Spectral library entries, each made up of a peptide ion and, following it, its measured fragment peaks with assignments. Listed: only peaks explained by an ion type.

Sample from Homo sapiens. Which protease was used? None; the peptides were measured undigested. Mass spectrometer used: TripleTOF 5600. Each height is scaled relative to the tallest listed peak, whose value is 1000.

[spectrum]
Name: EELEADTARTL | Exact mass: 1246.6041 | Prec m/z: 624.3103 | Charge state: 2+
#m/z	Int.	label
102.057	171	immonium E
231.099	110	a2
259.094	263	b2
354.171	102	b3-H2O
389.257	206	y3
460.288	133	y4
483.209	179	b4-H2O
561.338	227	y5
676.366	312	y6
729.396	102	y7-H2O
747.392	1000	y7
858.431	271	y8-H2O
876.451	586	y8
989.525	785	y9
997.439	231	b9-H2O
1015.462	90	b9
Estimated confidence: 99%

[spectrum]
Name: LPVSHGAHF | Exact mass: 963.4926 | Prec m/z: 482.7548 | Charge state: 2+
#m/z	Int.	label
70.068	108	immonium P
110.071	76	immonium H
120.082	38	immonium F
166.089	86	y1
183.147	69	a2
211.148	111	b2
266.127	72	internal-HGA
303.143	75	y2
400.214	55	b8^2
426.215	508	y8^2
431.207	57	y4
473.755	112	precursor-H2O^2
549.282	59	internal-PVSHGA
568.253	83	y5
655.298	292	y6
662.361	34	b7
736.355	79	y7-H2O
754.366	126	y7
833.404	53	y8-H2O
851.402	53	y8
964.503	1000	precursor
Estimated confidence: 99%